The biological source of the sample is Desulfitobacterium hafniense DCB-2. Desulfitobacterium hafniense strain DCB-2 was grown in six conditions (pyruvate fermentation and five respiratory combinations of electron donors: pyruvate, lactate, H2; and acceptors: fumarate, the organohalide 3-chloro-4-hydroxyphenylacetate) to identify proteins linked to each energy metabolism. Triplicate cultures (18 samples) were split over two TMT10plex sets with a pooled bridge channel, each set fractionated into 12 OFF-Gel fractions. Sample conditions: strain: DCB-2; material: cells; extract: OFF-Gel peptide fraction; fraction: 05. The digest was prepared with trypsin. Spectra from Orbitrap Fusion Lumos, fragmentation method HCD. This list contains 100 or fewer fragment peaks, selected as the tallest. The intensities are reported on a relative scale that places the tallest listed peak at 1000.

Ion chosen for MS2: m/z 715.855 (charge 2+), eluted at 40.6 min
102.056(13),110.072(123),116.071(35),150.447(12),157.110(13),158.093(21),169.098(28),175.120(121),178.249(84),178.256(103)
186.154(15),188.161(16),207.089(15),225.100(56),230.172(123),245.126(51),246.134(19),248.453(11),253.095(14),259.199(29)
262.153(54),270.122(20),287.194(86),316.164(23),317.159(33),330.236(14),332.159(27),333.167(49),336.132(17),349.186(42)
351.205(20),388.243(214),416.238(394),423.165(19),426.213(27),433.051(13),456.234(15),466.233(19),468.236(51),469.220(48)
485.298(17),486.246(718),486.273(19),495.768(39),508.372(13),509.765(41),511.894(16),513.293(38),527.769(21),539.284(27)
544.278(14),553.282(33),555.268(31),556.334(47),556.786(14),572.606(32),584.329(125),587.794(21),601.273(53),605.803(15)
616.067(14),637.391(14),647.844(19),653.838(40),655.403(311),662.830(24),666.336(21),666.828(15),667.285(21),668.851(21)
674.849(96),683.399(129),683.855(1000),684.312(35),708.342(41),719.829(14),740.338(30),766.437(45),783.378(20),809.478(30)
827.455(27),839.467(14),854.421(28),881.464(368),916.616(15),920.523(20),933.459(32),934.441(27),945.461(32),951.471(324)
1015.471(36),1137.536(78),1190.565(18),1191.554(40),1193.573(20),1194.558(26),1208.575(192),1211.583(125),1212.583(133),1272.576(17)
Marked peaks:
  175.120 y1
  262.153 y2
  349.186 y3
  486.246 y4
  601.273 y5
  1015.471 y9
  287.194 b1
  416.238 b2
  513.293 b3
  584.329 b4
  683.399 b5
  945.461 b7
  157.110 y1-H2O
  158.093 y1-NH3
  245.126 y2-NH3
  332.159 y3-NH3
  468.236 y4-H2O
  469.220 y4-NH3
  684.312 y6-CH4SO
  783.378 y7-CH4SO
  854.421 y8-CH4SO
  951.471 y9-CH4SO
  766.437 b6-CH4SO
  881.464 b7-CH4SO
  259.199 a1
  388.243 a2
  485.298 a3
  556.334 a4
  655.403 a5
  683.855 parent-CH4SO++
  102.056 imm E
  110.072 imm H
  230.172 cleaved tag
Interpretation: (+229.16)-GEPAVM(+15.99)DHSSR
Confidence: almost certain, 99%
Chemical formula: C55[13C]4H96N17[15N]O21S
Calculated mass: 1429.6823 Da
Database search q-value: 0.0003
Observed mass: 1429.695 Da
Order taken from the database: none